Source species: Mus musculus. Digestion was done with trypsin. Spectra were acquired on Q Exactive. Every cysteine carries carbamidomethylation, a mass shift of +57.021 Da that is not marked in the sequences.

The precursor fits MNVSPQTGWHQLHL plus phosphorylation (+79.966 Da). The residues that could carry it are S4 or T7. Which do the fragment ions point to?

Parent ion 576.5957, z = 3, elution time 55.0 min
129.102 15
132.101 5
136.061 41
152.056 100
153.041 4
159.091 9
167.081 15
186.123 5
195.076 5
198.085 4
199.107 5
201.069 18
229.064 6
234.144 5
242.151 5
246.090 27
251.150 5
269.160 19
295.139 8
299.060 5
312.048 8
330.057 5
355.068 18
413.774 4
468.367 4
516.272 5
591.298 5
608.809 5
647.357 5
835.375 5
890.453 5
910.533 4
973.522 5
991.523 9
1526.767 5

Localized to S4: MNVS(ph)PQTGWHQLHL. Evidence: y10++ at 608.809 and y8 at 991.523. Fits S4. Does not fit T7.

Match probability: 98%
Labelled peaks: 132.101 (y1), 159.091 (imm W), 229.064 (b2-NH3), 246.090 (b2), 251.150 (y2-H2O), 269.160 (y2), 608.809 (y10++), 647.357 (y5), 890.453 (y7), 991.523 (y8)